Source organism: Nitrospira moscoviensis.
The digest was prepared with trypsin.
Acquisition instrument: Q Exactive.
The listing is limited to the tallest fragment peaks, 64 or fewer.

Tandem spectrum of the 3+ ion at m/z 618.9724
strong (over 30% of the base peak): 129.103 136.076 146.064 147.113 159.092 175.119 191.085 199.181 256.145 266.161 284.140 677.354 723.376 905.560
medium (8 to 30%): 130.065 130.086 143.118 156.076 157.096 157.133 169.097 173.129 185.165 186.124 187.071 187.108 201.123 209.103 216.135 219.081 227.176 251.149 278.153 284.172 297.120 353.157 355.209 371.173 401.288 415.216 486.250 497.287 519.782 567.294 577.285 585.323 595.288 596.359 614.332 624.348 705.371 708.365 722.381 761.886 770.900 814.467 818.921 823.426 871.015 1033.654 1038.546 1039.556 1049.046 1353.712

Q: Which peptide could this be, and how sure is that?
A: MSPWSLDSKTHVAHMK (confidence 99%)

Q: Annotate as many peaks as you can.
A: {"129.103": "y1-H2O", "130.086": "y1-NH3", "147.113": "y1", "159.092": "W immonium", "191.085": "a2", "219.081": "b2", "278.153": "y2", "371.173": "internal SPW", "415.216": "y3", "486.250": "y4", "519.782": "y9++", "585.323": "y5", "677.354": "y12++", "722.381": "y6", "761.886": "y13-NH3++", "818.921": "y14++", "823.426": "y7", "1038.546": "y9", "1039.556": "y9 M+1", "1353.712": "y12"}

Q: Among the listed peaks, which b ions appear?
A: b2.

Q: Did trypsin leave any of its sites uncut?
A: 1, located after K9.

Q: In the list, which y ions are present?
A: y1, y2, y3, y4, y5, y6, y7, y9, y12 and y14.

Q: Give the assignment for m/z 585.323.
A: The peak at m/z 585.323 belongs to y5, i.e. the last 5 residues (VAHMK), charge 1+.